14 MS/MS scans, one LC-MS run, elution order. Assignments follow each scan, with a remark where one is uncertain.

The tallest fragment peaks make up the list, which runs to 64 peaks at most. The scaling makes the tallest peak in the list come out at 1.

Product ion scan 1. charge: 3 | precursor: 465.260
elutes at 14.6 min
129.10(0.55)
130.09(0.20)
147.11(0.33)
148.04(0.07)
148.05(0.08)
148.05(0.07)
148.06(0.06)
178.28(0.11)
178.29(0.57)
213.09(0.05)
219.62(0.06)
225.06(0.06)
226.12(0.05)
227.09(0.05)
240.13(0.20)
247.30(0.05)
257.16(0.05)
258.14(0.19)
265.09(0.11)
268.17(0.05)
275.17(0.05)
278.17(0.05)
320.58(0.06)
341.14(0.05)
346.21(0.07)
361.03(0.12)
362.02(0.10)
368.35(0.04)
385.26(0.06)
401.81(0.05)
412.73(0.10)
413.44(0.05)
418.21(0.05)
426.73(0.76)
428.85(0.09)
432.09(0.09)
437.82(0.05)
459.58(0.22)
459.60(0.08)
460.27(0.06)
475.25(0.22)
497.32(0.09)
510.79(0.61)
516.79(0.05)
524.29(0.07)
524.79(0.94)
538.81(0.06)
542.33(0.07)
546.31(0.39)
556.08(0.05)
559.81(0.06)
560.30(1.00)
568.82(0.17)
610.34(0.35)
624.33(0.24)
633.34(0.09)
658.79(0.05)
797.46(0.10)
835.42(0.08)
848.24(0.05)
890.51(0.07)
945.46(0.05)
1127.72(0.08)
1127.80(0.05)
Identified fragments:
147.11,y1
275.17,y2
346.21,y3
542.33,y5
426.73,b8^2
475.25,b9^2
524.79,b10^2
560.30,b11^2
624.33,b12^2
129.10,y1-18
130.09,y1-17
257.16,y2-18
258.14,y2-17
610.34,y12-18^2
835.42,b8-17
418.21,b8-17^2
459.58,parent-17^3
268.17,PVA internal
Suggested sequence: RGRPGQAEPVAQK
Reliability: 0.90
Lower-ranked matches: none
Modified residues: none
Elemental formula: C58H100N22O18
Residues the ladder does not order: R1-E8

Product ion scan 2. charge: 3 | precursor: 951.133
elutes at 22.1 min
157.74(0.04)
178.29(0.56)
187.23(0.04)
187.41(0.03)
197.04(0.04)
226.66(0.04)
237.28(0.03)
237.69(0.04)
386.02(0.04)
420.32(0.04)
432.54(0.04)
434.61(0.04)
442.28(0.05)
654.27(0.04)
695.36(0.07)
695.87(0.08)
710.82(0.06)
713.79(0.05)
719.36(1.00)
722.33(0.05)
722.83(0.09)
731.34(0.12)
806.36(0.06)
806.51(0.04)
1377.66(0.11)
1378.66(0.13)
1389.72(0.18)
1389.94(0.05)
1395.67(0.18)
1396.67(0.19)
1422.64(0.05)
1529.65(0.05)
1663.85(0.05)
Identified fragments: none made
Suggested sequence: no confident match

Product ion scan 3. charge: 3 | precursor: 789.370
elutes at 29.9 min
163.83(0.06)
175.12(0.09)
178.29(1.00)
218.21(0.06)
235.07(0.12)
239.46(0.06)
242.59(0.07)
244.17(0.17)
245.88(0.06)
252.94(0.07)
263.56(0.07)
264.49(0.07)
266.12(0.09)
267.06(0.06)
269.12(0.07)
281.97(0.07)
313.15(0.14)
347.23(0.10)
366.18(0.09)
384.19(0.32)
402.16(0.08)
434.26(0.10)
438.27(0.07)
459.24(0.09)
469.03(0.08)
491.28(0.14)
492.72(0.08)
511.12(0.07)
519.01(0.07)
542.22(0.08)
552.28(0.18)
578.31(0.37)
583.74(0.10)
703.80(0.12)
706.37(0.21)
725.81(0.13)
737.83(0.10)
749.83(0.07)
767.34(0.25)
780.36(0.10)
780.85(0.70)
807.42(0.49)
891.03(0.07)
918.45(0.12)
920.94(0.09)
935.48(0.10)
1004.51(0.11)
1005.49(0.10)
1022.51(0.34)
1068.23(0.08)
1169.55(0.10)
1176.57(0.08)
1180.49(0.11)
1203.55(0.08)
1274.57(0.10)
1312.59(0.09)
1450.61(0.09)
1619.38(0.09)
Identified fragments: none made
Suggested sequence: unassigned

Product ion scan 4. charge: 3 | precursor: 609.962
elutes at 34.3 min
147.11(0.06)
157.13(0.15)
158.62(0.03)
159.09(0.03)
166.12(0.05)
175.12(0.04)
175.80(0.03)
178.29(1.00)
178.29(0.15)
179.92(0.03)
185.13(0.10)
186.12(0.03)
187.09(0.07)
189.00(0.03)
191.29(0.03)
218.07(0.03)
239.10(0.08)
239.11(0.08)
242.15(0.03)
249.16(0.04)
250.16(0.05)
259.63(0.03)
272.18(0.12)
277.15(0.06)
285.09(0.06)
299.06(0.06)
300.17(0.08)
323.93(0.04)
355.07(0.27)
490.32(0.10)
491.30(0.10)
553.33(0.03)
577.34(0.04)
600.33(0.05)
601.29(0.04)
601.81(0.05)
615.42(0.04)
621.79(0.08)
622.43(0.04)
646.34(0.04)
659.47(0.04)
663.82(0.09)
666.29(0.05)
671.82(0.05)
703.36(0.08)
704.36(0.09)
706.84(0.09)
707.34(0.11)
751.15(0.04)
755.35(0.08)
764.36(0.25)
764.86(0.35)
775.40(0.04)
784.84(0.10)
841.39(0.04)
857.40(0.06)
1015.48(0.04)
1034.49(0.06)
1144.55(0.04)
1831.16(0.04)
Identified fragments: none made
Suggested sequence: no reliable match

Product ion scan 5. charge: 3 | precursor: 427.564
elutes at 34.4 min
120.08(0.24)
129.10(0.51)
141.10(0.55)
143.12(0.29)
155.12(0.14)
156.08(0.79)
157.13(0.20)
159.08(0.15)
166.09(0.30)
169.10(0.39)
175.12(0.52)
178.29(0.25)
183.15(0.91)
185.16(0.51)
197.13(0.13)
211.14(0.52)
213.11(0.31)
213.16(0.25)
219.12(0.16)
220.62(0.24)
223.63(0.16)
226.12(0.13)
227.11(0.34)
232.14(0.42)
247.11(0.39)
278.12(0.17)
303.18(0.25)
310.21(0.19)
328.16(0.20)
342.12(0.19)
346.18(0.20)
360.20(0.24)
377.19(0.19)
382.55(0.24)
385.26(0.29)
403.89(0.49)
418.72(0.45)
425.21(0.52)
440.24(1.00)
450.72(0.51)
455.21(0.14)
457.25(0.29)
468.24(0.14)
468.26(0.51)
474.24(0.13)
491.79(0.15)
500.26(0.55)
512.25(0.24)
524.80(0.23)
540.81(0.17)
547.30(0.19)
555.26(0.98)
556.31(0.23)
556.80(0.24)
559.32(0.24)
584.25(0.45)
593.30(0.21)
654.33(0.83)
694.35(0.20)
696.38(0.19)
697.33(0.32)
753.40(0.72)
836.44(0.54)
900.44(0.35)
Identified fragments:
175.12,y1
303.18,y2
440.24,y3
220.62,y3^2
555.26,y4
654.33,y5
753.40,y6
900.44,y7
450.72,y7^2
500.26,y8^2
556.80,y9^2
403.89,y10^3
169.10,b2
836.44,y7-64
418.72,y7-64^2
468.26,y8-64^2
524.80,y9-64^2
141.10,a2
310.21,PLV internal
346.18,VM[+15.9949]V internal
360.20,LVM[+15.9949] internal
457.25,PLVM[+15.9949] internal
556.31,PLVM[+15.9949]V internal
Suggested sequence: APLVM[+15.9949]VVDHQR
Reliability: 0.99
Lower-ranked matches: none
Modified residues: oxidation on M5
Elemental formula: C55H93N17O16S
Residues the ladder does not order: none

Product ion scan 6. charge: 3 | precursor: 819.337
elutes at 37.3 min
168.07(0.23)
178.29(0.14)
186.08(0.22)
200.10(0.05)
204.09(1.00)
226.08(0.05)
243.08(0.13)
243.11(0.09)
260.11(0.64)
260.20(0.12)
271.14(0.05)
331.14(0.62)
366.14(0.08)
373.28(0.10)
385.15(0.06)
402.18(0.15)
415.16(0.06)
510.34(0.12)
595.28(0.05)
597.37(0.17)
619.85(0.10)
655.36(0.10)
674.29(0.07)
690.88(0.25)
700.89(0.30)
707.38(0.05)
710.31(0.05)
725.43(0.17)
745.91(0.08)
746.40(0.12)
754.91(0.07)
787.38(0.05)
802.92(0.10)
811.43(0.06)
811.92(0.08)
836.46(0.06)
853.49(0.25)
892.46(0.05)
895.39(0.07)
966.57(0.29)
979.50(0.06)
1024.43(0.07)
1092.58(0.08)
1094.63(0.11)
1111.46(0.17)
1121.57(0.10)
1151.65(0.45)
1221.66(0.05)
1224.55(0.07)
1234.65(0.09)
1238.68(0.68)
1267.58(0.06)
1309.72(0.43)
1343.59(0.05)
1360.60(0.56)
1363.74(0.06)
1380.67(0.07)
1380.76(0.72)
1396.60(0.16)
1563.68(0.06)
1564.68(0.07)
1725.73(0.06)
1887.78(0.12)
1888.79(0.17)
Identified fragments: none made
Suggested sequence: unassigned

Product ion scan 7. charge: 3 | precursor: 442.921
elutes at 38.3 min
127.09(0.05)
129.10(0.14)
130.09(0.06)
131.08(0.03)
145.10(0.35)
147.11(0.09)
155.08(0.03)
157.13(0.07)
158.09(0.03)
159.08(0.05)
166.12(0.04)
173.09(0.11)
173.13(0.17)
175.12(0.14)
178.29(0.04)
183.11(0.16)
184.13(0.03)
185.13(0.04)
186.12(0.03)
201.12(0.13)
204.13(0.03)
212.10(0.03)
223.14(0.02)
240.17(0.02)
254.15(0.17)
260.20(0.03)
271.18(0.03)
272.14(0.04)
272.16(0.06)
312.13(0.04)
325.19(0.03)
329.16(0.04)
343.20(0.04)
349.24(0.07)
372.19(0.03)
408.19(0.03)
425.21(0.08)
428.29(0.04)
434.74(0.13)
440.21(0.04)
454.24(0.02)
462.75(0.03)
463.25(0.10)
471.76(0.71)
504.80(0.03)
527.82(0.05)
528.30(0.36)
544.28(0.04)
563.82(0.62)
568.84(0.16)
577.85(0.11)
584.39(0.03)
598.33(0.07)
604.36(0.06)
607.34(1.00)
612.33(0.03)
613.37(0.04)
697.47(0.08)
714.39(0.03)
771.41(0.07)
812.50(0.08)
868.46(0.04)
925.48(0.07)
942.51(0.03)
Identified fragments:
175.12,y1
942.51,y9
471.76,y9^2
528.30,y10^2
563.82,y11^2
607.34,y12^2
201.12,b2
272.16,b3
158.09,y1-17
544.28,y4-17
714.39,y6-17
771.41,y7-17
868.46,y8-17
434.74,y8-17^2
925.48,y9-17
462.75,y9-18^2
463.25,y9-17^2
598.33,y12-18^2
183.11,b2-18
254.15,b3-18
173.13,a2
127.09,GP-28 internal
131.08,SA-28 internal
155.08,GP internal
157.13,AL-28 internal
159.08,SA internal
185.13,AL internal
212.10,GPG internal
325.19,LGPG internal
Suggested sequence: ISALGPGGLTRER
Reliability: 0.90
Lower-ranked matches: none
Modified residues: none
Elemental formula: C56H99N19O18
Residues the ladder does not order: G5-E12

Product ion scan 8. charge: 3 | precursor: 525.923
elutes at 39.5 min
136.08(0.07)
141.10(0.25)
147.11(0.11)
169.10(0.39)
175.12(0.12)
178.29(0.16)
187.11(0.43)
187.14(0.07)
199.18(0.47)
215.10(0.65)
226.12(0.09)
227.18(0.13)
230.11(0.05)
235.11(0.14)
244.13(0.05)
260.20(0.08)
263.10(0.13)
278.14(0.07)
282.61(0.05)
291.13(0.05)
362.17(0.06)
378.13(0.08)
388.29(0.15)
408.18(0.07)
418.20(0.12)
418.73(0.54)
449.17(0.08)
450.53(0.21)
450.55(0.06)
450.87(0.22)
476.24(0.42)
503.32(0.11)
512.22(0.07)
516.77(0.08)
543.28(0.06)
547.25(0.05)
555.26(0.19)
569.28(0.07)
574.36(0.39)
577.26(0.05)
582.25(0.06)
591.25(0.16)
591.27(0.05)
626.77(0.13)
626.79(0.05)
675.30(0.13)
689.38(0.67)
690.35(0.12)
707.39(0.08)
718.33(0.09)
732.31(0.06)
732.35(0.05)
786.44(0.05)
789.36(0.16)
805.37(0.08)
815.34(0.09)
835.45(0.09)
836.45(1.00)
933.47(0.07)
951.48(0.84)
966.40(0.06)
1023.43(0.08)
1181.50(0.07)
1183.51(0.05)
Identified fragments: none made
Suggested sequence: not identified

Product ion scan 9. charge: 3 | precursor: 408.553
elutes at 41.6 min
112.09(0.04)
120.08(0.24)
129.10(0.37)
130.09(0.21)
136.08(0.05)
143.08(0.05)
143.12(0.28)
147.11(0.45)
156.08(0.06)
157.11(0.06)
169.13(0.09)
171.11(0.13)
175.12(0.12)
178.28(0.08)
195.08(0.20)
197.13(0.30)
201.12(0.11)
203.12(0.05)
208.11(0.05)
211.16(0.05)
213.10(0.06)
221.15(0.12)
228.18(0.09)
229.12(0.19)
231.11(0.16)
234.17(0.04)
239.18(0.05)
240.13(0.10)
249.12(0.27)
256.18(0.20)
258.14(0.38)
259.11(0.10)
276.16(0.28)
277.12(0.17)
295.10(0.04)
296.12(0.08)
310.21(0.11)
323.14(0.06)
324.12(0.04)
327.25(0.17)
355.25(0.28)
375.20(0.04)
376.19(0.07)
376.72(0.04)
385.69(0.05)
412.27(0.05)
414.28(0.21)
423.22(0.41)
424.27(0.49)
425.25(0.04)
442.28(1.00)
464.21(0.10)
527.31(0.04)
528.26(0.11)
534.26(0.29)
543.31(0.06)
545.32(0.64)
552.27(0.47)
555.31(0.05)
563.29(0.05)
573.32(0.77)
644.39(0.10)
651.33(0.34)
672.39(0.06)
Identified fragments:
147.11,y1
276.16,y2
423.22,y3
552.27,y4
651.33,y5
256.18,b2
355.25,b3
442.28,b4
573.32,b5
672.39,b6
129.10,y1-18
130.09,y1-17
258.14,y2-18
534.26,y4-18
120.08,b2-17^2
424.27,b4-18
425.25,b4-17
555.31,b5-18
228.18,a2
327.25,a3
414.28,a4
545.32,a5
644.39,a6
201.12,VE-28 internal
229.12,VE internal
249.12,EF-28 internal
259.11,EF-18 internal
277.12,EF internal
376.19,VEF internal
112.09,Imm-R-17
Suggested sequence: RVVSMVEFEK
Reliability: 0.99
Lower-ranked matches: none
Modified residues: none
Elemental formula: C54H90N14O16S
Residues the ladder does not order: R1-V2

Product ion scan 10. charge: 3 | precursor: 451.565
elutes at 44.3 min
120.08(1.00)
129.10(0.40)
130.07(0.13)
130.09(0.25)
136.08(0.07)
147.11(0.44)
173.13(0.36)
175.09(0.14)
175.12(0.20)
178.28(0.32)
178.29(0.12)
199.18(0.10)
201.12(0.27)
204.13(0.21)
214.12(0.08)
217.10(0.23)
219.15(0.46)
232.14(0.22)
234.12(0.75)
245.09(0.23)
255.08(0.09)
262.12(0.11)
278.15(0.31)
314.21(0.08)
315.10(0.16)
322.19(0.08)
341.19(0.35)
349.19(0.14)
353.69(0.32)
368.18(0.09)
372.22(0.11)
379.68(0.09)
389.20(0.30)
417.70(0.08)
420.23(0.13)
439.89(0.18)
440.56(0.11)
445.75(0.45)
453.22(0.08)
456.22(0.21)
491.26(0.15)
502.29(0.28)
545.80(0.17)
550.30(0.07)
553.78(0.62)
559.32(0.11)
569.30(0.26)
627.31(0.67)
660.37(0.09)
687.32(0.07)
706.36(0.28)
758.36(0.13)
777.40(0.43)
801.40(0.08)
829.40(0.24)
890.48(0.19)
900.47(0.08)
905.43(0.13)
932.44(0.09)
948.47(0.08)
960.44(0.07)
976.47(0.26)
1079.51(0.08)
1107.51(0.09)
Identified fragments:
147.11,y1
278.15,y2
349.19,y3
420.23,y4
491.26,y5
553.78,y10^2
627.31,y11^2
129.10,y1-18
130.09,y1-17
219.15,a2
214.12,AAA internal
120.08,Imm-F
Suggested sequence: VFGRC[+57.0215]ELAAAMK
Reliability: 0.99
Lower-ranked matches: none
Modified residues: carbamidomethylation on C5
Elemental formula: C58H97N17O16S2
Residues the ladder does not order: G3-L7

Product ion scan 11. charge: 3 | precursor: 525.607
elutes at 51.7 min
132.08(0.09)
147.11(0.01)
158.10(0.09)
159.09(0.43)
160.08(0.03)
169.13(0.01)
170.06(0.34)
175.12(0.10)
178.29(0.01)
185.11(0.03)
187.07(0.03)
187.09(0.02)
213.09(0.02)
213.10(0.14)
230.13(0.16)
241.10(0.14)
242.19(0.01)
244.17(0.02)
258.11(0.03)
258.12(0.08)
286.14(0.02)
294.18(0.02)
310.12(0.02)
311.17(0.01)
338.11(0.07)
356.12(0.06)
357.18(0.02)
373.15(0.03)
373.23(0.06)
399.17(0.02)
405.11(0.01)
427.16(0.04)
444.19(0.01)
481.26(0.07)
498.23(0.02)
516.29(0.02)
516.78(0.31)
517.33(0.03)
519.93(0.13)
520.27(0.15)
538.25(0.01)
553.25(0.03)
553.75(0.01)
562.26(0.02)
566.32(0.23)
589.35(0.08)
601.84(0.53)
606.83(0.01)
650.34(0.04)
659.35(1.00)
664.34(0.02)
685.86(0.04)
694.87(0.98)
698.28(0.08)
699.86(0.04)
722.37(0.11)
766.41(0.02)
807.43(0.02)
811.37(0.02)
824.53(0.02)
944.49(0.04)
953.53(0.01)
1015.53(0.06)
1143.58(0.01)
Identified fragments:
175.12,y1
589.35,y5
373.23,y6^2
481.26,y8^2
516.78,y9^2
566.32,y10^2
601.84,y11^2
659.35,y12^2
694.87,y13^2
258.12,b2
373.15,b3
444.19,b4
944.49,y8-17
1015.53,y9-17
650.34,y12-18^2
685.86,y13-18^2
230.13,a2
519.93,parent-17^3
187.07,AD internal
258.11,ADA internal
286.14,DAV internal
357.18,ADAV internal
159.09,Imm-W
520.27,parent-17^3 iso1
Suggested sequence: WADAVASERPAFVR
Reliability: 0.99
Lower-ranked matches: none
Modified residues: none
Elemental formula: C71H107N21O20
Residues the ladder does not order: S7-E8, P10-V13

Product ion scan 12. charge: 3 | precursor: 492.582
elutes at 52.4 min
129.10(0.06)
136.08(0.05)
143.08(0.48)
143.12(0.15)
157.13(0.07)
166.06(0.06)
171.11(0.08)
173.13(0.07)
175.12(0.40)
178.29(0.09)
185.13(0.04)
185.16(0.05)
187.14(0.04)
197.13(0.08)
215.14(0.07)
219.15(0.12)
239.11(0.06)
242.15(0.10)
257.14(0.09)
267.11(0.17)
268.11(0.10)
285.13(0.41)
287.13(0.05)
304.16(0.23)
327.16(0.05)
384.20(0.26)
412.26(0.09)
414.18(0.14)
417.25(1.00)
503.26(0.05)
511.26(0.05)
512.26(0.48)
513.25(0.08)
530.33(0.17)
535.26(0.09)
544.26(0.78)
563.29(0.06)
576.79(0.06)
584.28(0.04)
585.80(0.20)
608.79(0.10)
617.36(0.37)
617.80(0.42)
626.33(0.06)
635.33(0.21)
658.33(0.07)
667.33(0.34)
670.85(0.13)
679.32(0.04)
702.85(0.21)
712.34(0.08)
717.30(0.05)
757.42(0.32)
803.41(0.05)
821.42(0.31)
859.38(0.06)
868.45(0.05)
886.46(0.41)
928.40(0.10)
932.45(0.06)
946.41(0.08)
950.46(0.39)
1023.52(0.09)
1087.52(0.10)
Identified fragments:
175.12,y1
304.16,y2
417.25,y3
530.33,y4
617.36,y5
821.42,y7
950.46,y8
1087.52,y9
544.26,y9^2
617.80,y10^2
667.33,y11^2
702.85,y12^2
143.08,b2
242.15,b3
712.34,b7
859.38,b8
946.41,b9
287.13,y2-17
757.42,y7-64
803.41,y7-18
886.46,y8-64
932.45,y8-18
1023.52,y9-64
512.26,y9-64^2
535.26,y9-18^2
585.80,y10-64^2
608.79,y10-18^2
635.33,y11-64^2
658.33,y11-18^2
670.85,y12-64^2
928.40,b9-18
143.12,AV-28 internal
171.11,AV internal
239.11,HE-28 internal
257.14,FH-28 internal
267.11,HE internal
285.13,FH internal
384.20,VFH internal
414.18,FHE internal
513.25,VFHE internal
Suggested sequence: AAVFHEGM[+15.9949]SIIER
Reliability: 0.99
Lower-ranked matches: none
Modified residues: oxidation on M8
Elemental formula: C64H102N18O20S
Residues the ladder does not order: none

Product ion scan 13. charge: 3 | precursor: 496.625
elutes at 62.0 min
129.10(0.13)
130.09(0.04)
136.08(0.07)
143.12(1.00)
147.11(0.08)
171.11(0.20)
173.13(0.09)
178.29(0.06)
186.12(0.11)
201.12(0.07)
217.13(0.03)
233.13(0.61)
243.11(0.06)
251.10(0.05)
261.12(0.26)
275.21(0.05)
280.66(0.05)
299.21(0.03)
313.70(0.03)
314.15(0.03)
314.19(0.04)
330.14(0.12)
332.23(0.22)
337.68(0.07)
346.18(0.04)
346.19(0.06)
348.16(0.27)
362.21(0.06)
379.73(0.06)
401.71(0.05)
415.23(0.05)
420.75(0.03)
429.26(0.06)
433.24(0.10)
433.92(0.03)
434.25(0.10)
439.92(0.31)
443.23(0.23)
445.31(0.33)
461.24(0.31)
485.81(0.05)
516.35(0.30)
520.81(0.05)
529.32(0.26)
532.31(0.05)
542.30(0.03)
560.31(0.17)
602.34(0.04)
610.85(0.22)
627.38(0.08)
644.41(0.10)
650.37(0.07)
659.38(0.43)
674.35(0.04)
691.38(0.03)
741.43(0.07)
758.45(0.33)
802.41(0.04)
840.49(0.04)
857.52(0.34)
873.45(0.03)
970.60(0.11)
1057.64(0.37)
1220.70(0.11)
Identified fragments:
147.11,y1
275.21,y2
332.23,y3
445.31,y4
516.35,y5
644.41,y6
758.45,y7
379.73,y7^2
857.52,y8
429.26,y8^2
970.60,y9
485.81,y9^2
1057.64,y10
529.32,y10^2
1220.70,y11
610.85,y11^2
659.38,y12^2
439.92,y12^3
171.11,b2
129.10,y1-18
130.09,y1-17
627.38,y6-17
314.19,y6-17^2
741.43,y7-17
840.49,y8-17
420.75,y8-17^2
520.81,y10-17^2
602.34,y11-17^2
650.37,y12-18^2
143.12,a2
173.13,SI-28 internal
186.12,GK internal
201.12,SI internal
233.13,PY-28 internal
243.11,NQ internal
251.10,YS internal
261.12,PY internal
299.21,LGK internal
314.15,NQA internal
330.14,PYS-18 internal
348.16,PYS internal
461.24,LPYS internal
560.31,PYSIV internal
674.35,PYSIVN internal
136.08,Imm-Y
Suggested sequence: GLPYSIVNQALGKK
Reliability: 0.99
Lower-ranked matches: none
Modified residues: none
Elemental formula: C68H114N18O19
Residues the ladder does not order: G1-L2

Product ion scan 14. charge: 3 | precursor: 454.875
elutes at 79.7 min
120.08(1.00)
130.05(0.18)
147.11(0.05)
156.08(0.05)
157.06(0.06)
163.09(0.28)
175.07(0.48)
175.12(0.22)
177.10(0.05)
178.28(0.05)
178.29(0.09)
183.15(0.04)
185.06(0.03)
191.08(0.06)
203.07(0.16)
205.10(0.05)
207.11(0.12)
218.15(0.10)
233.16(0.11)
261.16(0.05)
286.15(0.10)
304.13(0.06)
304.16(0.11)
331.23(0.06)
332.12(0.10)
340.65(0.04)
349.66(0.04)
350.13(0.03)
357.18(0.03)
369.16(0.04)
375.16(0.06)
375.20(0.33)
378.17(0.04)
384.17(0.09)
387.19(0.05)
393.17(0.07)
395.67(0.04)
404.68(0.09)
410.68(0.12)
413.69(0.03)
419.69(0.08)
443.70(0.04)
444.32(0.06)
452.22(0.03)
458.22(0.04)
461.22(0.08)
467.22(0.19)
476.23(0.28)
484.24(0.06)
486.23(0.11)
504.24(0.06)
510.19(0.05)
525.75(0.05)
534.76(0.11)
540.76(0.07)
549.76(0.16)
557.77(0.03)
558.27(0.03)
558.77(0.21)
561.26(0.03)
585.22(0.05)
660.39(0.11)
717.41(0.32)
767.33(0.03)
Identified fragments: none made
Suggested sequence: unassigned

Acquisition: The sample was sourced from Escherichia coli. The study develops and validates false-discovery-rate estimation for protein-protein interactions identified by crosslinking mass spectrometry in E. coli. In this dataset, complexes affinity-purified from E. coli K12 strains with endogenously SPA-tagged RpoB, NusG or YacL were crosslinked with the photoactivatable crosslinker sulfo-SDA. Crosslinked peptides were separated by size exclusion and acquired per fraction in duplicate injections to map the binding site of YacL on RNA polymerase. Anti-FLAG pulldown with TEV elution; sulfo-SDA crosslinking (50-1000 µM) with UV stimulation at 365 nm; LysC/trypsin digestion; Superdex peptide SEC fractionation; nanoLC on 50 cm EASY-Spray C18; Orbitrap Fusion Lumos DDA with HCD; xiSEARCH. Protease for the digest: trypsin. Measured on Orbitrap Fusion Lumos.